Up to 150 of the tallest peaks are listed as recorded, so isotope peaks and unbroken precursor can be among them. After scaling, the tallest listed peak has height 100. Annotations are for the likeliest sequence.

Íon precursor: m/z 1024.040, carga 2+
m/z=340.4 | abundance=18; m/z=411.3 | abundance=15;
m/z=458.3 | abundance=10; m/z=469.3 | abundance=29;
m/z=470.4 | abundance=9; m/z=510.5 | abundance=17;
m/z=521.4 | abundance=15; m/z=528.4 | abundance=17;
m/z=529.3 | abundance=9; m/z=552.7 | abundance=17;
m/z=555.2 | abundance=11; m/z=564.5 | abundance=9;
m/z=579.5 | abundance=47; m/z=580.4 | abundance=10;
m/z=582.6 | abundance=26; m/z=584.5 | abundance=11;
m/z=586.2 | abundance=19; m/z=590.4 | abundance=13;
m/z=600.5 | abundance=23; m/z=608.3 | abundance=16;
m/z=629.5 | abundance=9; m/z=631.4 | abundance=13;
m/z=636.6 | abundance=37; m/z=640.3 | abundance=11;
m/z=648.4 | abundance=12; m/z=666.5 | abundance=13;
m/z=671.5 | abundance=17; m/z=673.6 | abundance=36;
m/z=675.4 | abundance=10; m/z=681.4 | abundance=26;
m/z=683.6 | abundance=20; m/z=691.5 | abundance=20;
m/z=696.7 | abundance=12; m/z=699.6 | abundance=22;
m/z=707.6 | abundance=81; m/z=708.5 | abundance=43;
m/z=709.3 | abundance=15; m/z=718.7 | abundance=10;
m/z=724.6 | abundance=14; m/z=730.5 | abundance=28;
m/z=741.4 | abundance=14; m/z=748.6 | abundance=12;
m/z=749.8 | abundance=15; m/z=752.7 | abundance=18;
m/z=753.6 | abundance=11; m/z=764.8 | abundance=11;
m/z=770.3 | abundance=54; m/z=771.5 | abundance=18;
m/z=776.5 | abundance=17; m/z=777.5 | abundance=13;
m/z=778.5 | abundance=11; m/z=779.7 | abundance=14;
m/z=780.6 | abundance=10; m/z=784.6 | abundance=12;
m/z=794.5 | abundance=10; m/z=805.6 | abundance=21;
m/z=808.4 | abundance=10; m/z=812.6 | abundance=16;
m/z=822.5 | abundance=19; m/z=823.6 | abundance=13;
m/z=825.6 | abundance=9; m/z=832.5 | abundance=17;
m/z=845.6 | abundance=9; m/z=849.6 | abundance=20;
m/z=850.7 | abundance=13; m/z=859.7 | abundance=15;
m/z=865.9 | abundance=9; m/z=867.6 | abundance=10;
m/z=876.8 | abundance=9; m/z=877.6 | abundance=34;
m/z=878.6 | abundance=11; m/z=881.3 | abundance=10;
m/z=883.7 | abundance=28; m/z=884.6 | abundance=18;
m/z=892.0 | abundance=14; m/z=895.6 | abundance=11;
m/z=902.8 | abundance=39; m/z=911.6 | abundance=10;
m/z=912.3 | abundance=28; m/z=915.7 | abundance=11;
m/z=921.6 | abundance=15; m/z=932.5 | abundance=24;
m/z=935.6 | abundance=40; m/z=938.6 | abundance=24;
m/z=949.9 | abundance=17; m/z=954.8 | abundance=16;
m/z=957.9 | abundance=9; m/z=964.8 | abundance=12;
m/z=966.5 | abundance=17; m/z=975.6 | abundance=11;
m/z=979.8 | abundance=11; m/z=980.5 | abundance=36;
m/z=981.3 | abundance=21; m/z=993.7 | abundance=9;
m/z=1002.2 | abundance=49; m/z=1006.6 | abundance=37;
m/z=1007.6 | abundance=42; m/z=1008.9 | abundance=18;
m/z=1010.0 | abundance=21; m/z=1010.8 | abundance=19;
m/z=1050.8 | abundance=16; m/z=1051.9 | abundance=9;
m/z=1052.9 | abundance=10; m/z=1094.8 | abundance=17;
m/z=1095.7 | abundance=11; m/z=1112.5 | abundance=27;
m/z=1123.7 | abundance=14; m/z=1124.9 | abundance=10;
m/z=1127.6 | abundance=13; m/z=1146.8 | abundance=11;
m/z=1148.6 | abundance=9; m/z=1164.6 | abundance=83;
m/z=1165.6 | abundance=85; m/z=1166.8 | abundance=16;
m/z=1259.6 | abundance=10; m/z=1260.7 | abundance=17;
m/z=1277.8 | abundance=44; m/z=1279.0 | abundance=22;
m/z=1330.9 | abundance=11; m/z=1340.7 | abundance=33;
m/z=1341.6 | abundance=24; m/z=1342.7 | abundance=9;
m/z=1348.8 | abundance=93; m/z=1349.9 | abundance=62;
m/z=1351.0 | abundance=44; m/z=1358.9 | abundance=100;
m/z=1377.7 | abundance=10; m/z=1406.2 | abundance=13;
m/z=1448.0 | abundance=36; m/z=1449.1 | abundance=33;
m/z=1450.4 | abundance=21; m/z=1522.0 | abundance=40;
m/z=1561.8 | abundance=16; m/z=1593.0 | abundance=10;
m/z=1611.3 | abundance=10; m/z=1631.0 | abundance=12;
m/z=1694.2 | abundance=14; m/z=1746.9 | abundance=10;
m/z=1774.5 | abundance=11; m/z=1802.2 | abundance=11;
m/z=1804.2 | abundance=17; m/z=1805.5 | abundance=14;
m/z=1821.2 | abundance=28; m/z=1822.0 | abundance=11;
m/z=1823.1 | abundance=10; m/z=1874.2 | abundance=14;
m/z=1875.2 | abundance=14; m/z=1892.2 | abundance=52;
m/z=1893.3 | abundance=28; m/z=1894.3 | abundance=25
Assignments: 340.4 [y3] | 411.3 [y4] | 579.5 [y6] | 707.6 [y7] | 822.5 [y8] | 935.6 [y9] | 1050.8 [y10] | 1164.6 [y11] | 1277.8 [y12] | 1348.8 [y13] | 1448.0 [y14] | 724.6 [y14(2+)] | 600.5 [b5] | 699.6 [b6] | 770.3 [b7] | 883.7 [b8] | 1112.5 [b10] | 1340.7 [b12] | 1821.2 [b17] | 1892.2 [b18] | 469.3 [b4-H2O] | 681.4 [b6-H2O] | 671.5 [a6] | 470.4 [b4-H2O 13C] | 580.4 [y6 13C] | 708.5 [y7 13C] | 823.6 [y8 13C] | 884.6 [b8 13C] | 1051.9 [y10 13C] | 1341.6 [b12 13C] | 1349.9 [y13 13C] | 1449.1 [y14 13C] | 1893.3 [b18 13C]
Best hit: EDLEIVAINDLDKPAALAH
Confidence: 98%
PTMs: none; Chemical formula: C90H147N23O31; Calculated mass: 2046.0633 Da; Share of listed intensity explained: 35%; Protein: Glyceraldehyde-3-phosphate dehydrogenase (gapA, Q1D8J1); Neutral mass: 2046.065 Da; Cleavage: one end was not made by the enzyme; Order taken from the database: E1-I5, P14-A15

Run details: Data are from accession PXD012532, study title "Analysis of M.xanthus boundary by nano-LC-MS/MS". The sample derives from Myxococcus xanthus DK 1622. The sample: strain: DK1622; material: colony cells from interaction zone; medium: CTT agar (1.5%); pairing: wild type with wild type (non-boundary); genotype: wild type. Cleavage enzyme: trypsin. Spectra were recorded on LTQ Orbitrap Velos using CID fragmentation. Fragment masses are of low resolution, good to about 0.5 m/z.